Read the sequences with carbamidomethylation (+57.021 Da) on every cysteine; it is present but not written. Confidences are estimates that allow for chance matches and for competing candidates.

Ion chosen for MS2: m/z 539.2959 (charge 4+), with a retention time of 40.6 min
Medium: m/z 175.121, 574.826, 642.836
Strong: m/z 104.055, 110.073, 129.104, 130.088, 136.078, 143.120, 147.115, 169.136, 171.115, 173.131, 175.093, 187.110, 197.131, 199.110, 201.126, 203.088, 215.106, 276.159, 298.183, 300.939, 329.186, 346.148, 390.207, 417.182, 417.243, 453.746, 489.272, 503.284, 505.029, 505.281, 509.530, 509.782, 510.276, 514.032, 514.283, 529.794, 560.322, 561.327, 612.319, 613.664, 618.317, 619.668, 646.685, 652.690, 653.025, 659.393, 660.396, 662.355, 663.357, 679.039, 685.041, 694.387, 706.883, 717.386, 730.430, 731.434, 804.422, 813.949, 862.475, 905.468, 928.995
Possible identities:
1) TPVTETLKLEHTSVEVNEK (99%)
Modified residues: none; Precursor mass error: +15.3 ppm; Bond coverage: 14 of 18; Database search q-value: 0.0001; Taxon: Carnobacterium divergens; Measured neutral mass: 2153.154 Da
Interpreted peaks: y1 = 147.115 | y2 = 276.159 | y3 = 390.207 | y4 = 489.272 | y5 = 618.317 | y6 = 717.386 | y7 = 804.422 | y8 = 905.468 | y11++ = 642.836 | y12++ = 706.883 | y14++ = 813.949 | y16++ = 928.995 | y16+++ = 619.668 | y17+++ = 652.690 | y18+++ = 685.041 | y18++++ = 514.032 | b2 = 199.110 | b3 = 298.183 | y1-H2O = 129.104 | y1-NH3 = 130.088 | a2 = 171.115 | imm(H) = 110.073 | y18++++ 13C = 514.283 | y17+++ 13C = 653.025
Probably mixed in: DVMAVGISQR (2+, m/z 538.29): y1 = 175.121 | b2 = 215.106 | b3 = 346.148 | b4 = 417.182 | y5 = 560.322 | y6 = 659.393 | y7 = 730.430

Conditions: Sample conditions: material: bacterial cells; medium: meat simulation medium; time: exponential growth phase. Proteins were proteolysed with trypsin. For these measurements the instrument was Q Exactive HF-X and fragmentation was done by HCD.